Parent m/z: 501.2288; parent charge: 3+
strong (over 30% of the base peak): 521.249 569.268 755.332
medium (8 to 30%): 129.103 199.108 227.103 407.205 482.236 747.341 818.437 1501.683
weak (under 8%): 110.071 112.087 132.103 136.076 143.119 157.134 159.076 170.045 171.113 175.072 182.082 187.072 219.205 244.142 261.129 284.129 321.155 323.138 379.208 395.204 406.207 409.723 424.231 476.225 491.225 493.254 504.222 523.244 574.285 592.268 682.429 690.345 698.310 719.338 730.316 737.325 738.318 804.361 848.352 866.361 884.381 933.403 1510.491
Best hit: RSYNPEGESSGRY (confident)
Mods: none | Formula: C62H92N20O24 | Error: +3.5 ppm | Share of listed intensity explained: 76% | Bond coverage: 10 of 12 | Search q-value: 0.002 | Protein match: DNA-directed RNA polymerase II subunit GRINL1A (POLR2M, P0CAP2) | Residues: 341-353 | Precursor neutral mass: 1500.665 Da
Labelled peaks:
112.087,Imm-R-NH3
136.076,Imm-Y
159.076,EG-CO internal
175.072,SS internal
182.082,y1
187.072,EG internal
199.108,PE-CO internal
227.103,PE internal
244.142,b2
261.129,b4++
321.155,y2-NH3
379.208,a3
395.204,y3
407.205,b3
482.236,y4
491.225,y9++
493.254,a4
504.222,b4-NH3
521.249,b4
569.268,y5
698.310,y6
730.316,b6-NH3
737.325,y7-H2O
738.318,y7-NH3
747.341,b6
755.332,y7
804.361,b7
866.361,y8-H2O
884.381,y8
933.403,b8

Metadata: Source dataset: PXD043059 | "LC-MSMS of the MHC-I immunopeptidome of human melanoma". Organism(s): Homo sapiens. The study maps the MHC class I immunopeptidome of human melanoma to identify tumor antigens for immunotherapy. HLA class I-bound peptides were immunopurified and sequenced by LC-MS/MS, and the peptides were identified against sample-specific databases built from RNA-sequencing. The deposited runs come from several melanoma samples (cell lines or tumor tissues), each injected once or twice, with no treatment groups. Sample conditions: extract: MHC class I immunoprecipitated peptides. Which protease was used? None; the peptides were measured undigested. Spectrometer: orbitrap.